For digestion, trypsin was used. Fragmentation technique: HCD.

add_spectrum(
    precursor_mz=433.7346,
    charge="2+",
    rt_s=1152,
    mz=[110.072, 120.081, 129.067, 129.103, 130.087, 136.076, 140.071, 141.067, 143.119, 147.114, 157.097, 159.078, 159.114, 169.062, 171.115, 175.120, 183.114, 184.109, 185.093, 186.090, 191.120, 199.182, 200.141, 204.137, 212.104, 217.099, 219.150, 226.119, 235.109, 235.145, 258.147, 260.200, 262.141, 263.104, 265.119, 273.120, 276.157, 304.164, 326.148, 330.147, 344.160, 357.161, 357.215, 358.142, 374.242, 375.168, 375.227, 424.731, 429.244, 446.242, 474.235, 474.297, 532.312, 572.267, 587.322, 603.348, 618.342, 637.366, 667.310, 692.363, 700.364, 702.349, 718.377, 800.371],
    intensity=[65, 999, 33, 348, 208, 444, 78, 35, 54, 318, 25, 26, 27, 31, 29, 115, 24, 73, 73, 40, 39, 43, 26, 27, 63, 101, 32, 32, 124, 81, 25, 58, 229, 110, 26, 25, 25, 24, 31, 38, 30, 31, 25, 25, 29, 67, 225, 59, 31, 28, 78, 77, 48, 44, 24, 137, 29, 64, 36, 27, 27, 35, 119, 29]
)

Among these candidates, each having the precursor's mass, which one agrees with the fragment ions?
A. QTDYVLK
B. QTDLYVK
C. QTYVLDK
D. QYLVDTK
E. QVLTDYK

Choose C, QTYVLDK. b and y ions with a match: 3 for A, 2 for B, 5 for C, 1 for D and 1 for E.

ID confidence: confident
Interpreted peaks: y1 (147.114), y2 (262.141), y3 (375.227), y4 (474.297), y5 (637.366), y1-H2O (129.103), y1-NH3 (130.087), y3-H2O (357.215), b2-H2O (212.104), b3-H2O (375.168), b4-H2O (474.235), b5-H2O (587.322), b6-H2O (702.349), precursor-H2O++ (424.731), imm Y (136.076)